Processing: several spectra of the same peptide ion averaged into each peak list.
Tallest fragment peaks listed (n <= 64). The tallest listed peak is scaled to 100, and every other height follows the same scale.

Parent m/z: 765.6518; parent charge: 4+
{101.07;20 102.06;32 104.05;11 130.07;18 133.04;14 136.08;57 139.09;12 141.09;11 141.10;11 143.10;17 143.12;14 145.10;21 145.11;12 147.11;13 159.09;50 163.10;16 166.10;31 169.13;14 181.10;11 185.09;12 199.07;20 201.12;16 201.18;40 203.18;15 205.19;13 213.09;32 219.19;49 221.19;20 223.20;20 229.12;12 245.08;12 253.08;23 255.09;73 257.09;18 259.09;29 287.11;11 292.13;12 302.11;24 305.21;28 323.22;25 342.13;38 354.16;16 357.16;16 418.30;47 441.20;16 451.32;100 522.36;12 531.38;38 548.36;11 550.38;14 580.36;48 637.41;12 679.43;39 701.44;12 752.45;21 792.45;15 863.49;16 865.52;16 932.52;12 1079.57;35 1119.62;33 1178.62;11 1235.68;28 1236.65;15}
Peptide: [iTRAQ8plex]-LITC[Carbamidomethyl]ASEVGIWDYQPDEVVEK[iTRAQ8plex] - confident
Mods: an iTRAQ 8-plex tag on the N-terminus, carbamidomethylation on C4 and an iTRAQ 8-plex tag on K21
Monoisotopic mass: 3058.5783 Da
Explained intensity: 42%
Cleavages seen: 9 of 20
Order not fixed by the main ion series: T3-C4, S6-E7, V8-Q14, P15-V18
What each peak is:
101.07  Q immonium
102.06  E immonium
133.04  C(cam) immonium
136.08  Y immonium
159.09  W immonium
305.21  tag ion
342.13  PDE internal
418.30  b1
441.20  PDEV internal
451.32  y1
531.38  b2
580.36  y2
679.43  y3
792.45  b4
863.49  b5
932.52  b6-H2O
1079.57  b7
1119.62  y7

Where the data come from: Species sampled: Escherichia coli. Fragmentation used: HCD.